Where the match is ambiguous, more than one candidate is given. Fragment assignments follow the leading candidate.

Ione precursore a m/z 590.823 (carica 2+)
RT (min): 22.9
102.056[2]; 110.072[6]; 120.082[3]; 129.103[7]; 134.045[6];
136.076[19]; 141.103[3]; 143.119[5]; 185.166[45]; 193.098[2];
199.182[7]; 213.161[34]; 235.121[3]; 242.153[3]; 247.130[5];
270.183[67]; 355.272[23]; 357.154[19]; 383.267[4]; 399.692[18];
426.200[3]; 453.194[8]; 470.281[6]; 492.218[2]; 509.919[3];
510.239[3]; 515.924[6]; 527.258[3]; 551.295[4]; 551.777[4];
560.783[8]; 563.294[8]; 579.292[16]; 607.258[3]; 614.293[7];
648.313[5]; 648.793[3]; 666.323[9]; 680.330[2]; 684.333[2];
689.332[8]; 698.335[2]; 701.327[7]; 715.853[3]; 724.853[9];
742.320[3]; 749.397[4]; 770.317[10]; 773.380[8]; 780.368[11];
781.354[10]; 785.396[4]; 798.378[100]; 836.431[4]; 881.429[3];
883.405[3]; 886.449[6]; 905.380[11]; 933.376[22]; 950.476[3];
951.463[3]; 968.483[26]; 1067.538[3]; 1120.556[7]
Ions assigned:
357.154 → y(3)
527.258 → y(5)
614.293 → y(6)
701.327 → y(7)
798.378 → y(8)
399.692 → y(8)++
968.483 → y(10)
213.161 → b(2)
270.183 → b(3)
383.267 → b(4)
510.239 → y(5)-NH3
780.368 → y(8)-H2O
781.354 → y(8)-NH3
950.476 → y(10)-H2O
951.463 → y(10)-NH3
185.166 → a(2)
355.272 → a(4)
579.292 → internal PSSGLH
110.072 → immonium H
Matches:
1) LVGLPSSGLHSN: 99%
Molecular formula: C51H85N15O17
Calculated mass: 1179.6248 Da
Explained intensity: 61%
Cleavages seen: 7 of 11
Neutral mass: 1179.631 Da
Cleavage: one end was not made by the enzyme
Residues whose order the peaks leave open: L1-V2, G8-L9, H10-N12

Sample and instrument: Taxon: Desulfofundulus sp. TPOSR. Experimental condition: strain: TPOSR (DSM 110707); genome: GCF_011393055.1; material: cells; time: mid-exponential phase. Proteolysis: trypsin. Mass spectrometer: Orbitrap Exploris 480. Fragmentation method: HCD.